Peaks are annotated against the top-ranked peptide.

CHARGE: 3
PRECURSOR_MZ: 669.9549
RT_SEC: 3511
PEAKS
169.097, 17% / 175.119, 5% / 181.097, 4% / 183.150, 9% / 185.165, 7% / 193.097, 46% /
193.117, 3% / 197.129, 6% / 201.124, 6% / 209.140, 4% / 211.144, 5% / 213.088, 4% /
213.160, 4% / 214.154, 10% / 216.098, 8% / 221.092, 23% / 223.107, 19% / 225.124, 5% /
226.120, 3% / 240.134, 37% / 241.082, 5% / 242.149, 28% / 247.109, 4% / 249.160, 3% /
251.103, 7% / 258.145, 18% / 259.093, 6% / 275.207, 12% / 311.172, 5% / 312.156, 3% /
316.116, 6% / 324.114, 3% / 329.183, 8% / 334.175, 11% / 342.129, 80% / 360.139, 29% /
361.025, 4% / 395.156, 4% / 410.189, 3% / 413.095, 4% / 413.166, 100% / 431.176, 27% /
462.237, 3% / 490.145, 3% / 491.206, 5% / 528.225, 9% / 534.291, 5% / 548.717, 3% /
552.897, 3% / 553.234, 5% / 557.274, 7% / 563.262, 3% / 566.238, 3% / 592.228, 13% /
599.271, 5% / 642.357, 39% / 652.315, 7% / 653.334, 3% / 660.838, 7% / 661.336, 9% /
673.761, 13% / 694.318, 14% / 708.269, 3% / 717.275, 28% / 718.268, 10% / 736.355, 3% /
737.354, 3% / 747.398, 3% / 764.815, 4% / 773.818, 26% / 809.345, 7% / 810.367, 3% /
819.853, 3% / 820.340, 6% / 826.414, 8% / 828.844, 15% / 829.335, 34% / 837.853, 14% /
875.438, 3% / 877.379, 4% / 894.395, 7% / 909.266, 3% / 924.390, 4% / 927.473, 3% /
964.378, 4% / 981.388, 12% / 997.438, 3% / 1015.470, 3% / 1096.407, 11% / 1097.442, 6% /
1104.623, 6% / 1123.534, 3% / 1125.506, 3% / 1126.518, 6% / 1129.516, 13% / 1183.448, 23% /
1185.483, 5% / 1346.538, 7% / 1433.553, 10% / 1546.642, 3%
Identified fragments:
193.097 a2
221.092 b2
275.207 y2
311.172 internal QLS-H2O
329.183 internal QLS
334.175 b3
462.237 b4
491.206 y9^2
534.291 y5
548.717 y10^2
592.228 y11^2
673.761 y12^2
694.318 y6
708.269 y13-H2O^2
717.275 y13^2
764.815 y14-H2O^2
773.818 y14^2
809.345 y7
828.844 y15-H2O^2
829.335 y15-NH3^2
837.853 y15^2
894.395 y16^2
924.390 y8
964.378 y9-NH3
981.388 y9
1096.407 y10
1183.448 y11
1346.538 y12
1433.553 y13
1546.642 y14
Sequence: GYIQLSYSDGDDC(cam)GSDKK
Conf.: 99%
Modifications: carbamidomethylation on C13 | Chemical formula: C83H126N22O34S | Error: -4.9 ppm | Bonds covered: 13 of 17 | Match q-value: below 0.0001 | Stretches of unproven order: G1-Y2, G14-D16

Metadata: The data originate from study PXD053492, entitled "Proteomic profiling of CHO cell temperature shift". The sample analysed here came from Cricetulus griseus. Proteins were digested with trypsin. Measured on Orbitrap Eclipse (HCD).